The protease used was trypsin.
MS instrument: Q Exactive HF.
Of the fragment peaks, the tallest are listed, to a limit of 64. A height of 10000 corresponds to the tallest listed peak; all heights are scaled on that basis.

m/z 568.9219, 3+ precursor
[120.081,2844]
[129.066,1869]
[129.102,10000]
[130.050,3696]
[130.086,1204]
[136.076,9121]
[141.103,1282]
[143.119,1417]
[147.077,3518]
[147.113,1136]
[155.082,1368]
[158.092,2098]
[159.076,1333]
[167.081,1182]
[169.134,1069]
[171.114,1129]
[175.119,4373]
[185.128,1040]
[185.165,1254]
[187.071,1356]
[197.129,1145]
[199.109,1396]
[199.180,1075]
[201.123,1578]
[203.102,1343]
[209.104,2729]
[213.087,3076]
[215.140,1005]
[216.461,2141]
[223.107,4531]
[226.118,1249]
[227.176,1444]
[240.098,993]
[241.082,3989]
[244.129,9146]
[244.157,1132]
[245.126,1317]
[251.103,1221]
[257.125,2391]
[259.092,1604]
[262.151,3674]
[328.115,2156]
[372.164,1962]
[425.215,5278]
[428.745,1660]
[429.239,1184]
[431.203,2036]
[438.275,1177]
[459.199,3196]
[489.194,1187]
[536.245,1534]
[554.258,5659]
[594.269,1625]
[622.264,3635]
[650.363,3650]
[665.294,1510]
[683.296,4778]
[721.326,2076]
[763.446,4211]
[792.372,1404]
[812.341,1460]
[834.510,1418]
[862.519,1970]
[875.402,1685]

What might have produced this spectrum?
SYAHYVATEEEYSR (confidence 0.99)

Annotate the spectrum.
imm Y (136.076) | y1-NH3 (158.092) | y1 (175.119) | a2 (223.107) | y2-NH3 (245.126) | b2 (251.103) | y2 (262.151) | YAH internal (372.164) | y3 (425.215) | a4 (431.203) | b4 (459.199) | y4-H2O (536.245) | y4 (554.258) | a5 (594.269) | b5 (622.264) | y5-H2O (665.294) | y5 (683.296) | b6 (721.326) | b7 (792.372) | y6 (812.341) | b8-H2O (875.402)

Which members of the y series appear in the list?
y1, y2, y3, y4, y5 and y6.